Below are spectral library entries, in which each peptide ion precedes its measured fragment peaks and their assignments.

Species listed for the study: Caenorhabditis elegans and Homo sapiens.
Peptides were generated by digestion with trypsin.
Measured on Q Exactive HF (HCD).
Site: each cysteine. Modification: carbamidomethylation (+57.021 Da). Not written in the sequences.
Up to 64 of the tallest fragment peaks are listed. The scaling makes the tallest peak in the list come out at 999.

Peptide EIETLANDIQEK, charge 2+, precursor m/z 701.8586
101.071	205	imm(Q)
102.055	241	a_1+
110.072	165	?
120.081	171	?
129.066	91	?
129.103	322	y_1-H2O+
130.087	142	y_1-NH3+
136.076	415	?
147.113	305	y_1+
173.128	128	?
175.119	183	?
183.113	72	?
185.092	92	?
186.124	73	?
187.144	403	?
197.128	390	?
199.181	572	?
200.140	84	?
201.123	177	?
213.087	205	?
213.160	77	?
215.139	999	a_2+
225.123	226	b_2-H2O+
226.119	90	?
227.175	410	?
228.134	72	?
229.119	70	?
230.114	74	?
231.098	126	?
243.134	246	b_2+
244.092	103	?
258.109	87	?
258.145	171	y_2-H2O+
276.156	147	y_2+
278.114	92	?
301.114	88	internal AND
326.171	101	?
327.203	171	?
343.162	75	internal NDI
354.167	106	b_3-H2O+
372.176	85	b_3+
386.203	139	y_3-H2O+
387.188	158	y_3-NH3+
404.212	124	y_3+
407.209	155	?
437.204	168	?
455.214	176	b_4-H2O+
455.736	162	?
489.268	72	?
505.227	74	?
517.300	139	y_4+
632.318	70	y_5+
710.818	88	?
746.368	204	y_6+
813.415	119	?
817.409	370	y_7+
863.376	211	?
910.466	232	?
930.495	151	y_8+
962.450	109	?
1031.545	120	y_9+
1063.496	170	?
1160.571	132	y_10+
1176.579	150	?
Assignment confidence: 99%

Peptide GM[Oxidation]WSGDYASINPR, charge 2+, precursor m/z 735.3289
102.055	235	?
110.072	634	?
120.081	608	?
124.040	489	?
128.071	179	?
128.107	195	?
129.066	219	?
129.102	999	?
130.087	521	?
136.076	741	imm(Y)
141.065	211	b_2-CH4SO+
141.102	180	?
147.113	909	?
155.081	166	?
157.133	253	?
159.092	677	imm(W)
169.097	231	?
171.076	157	?
171.113	238	?
173.128	695	?
175.119	712	y_1+
181.097	160	?
183.113	336	?
185.092	183	?
185.128	261	?
185.164	232	?
187.108	219	?
187.143	230	?
188.038	347	?
197.128	191	?
201.086	156	?
201.123	669	?
205.064	609	b_2+
210.051	189	?
213.087	169	?
216.097	160	?
221.128	250	?
228.135	185	?
229.119	163	?
235.107	177	?
242.150	193	?
244.093	175	?
255.144	160	y_2-NH3+
258.145	222	?
272.173	331	y_2+
275.169	191	?
313.186	168	?
317.218	605	?
348.190	234	?
386.214	242	y_3+
388.255	603	?
405.213	156	?
476.249	299	?
509.281	244	?
551.318	313	?
586.334	349	y_5+
657.367	313	y_6+
717.441	315	?
820.436	401	y_7+
929.474	168	?
935.455	172	y_8+
992.486	512	y_9+
1079.510	659	y_10+
1265.579	335	y_11+
Assignment confidence: 99%

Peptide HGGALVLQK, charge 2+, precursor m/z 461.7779
70.066	259	?
72.082	999	imm(V)
74.061	70	?
84.045	166	imm(Q-NH3)
84.081	286	imm(K-NH3)
86.097	548	imm(L/I)
87.056	63	?
88.040	44	?
100.076	50	?
100.087	45	?
101.071	150	imm(Q)
102.056	89	?
110.072	451	imm(H)
112.087	73	?
115.087	61	?
120.081	87	?
128.071	48	?
129.066	40	?
129.103	657	y_1-H2O+
130.087	294	y_1-NH3+
136.076	146	?
138.055	61	?
141.102	71	?
147.113	639	y_1+
157.097	195	?
157.134	46	?
159.113	79	?
169.097	77	?
171.113	50	?
173.129	68	?
175.120	194	?
183.077	41	?
183.113	55	?
186.088	59	internal GGA
186.125	52	?
187.108	42	?
189.087	76	?
195.087	67	b_2+
197.129	52	?
199.072	65	?
201.123	67	?
210.051	67	?
214.118	162	?
215.140	49	?
217.082	134	?
242.150	52	internal GAL
245.124	42	?
246.181	145	?
251.149	72	?
257.161	44	y_2-H2O+
258.144	134	y_2-NH3+
260.197	123	?
285.193	74	?
298.141	117	?
316.158	50	?
323.143	40	b_4+
347.229	52	?
359.028	62	?
414.215	53	?
436.232	66	b_5+
444.245	94	?
498.244	40	?
535.302	131	b_6+
648.388	41	b_7+
Assignment confidence: 99%

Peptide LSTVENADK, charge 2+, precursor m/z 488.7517
70.066	190	?
72.081	199	imm(V)
74.061	75	imm(T)
84.045	101	imm(E-H2O)
84.081	174	imm(K-NH3)
86.097	999	imm(L/I)
101.072	62	?
102.056	76	imm(E)
102.092	406	?
104.097	40	?
110.072	185	?
129.102	245	y_1-H2O+
130.087	164	y_1-NH3+
131.082	56	?
131.094	46	?
131.118	92	?
136.076	47	?
143.082	38	?
147.113	304	y_1+
155.118	58	?
166.062	66	?
167.081	42	?
171.114	40	?
173.129	224	a_2+
175.119	155	?
181.098	75	?
183.114	69	b_2-H2O+
184.170	46	?
185.092	45	?
185.166	44	?
199.108	50	?
201.123	136	b_2+
210.047	48	?
213.161	54	?
225.123	52	?
229.120	38	?
230.163	81	?
237.135	95	?
242.150	97	?
248.161	38	?
258.147	61	?
262.141	83	y_2+
272.174	50	?
276.156	84	?
281.071	50	?
284.163	51	b_3-H2O+
288.205	73	?
298.097	156	?
302.200	40	?
303.199	130	?
305.205	78	?
333.176	37	y_3+
360.199	107	?
375.228	40	?
422.693	53	?
447.222	72	y_4+
558.257	39	y_5-H2O+
576.266	112	y_5+
603.289	57	?
675.332	68	y_6+
734.328	145	?
776.379	50	y_7+
845.371	50	?
863.417	65	y_8+
Assignment confidence: 99%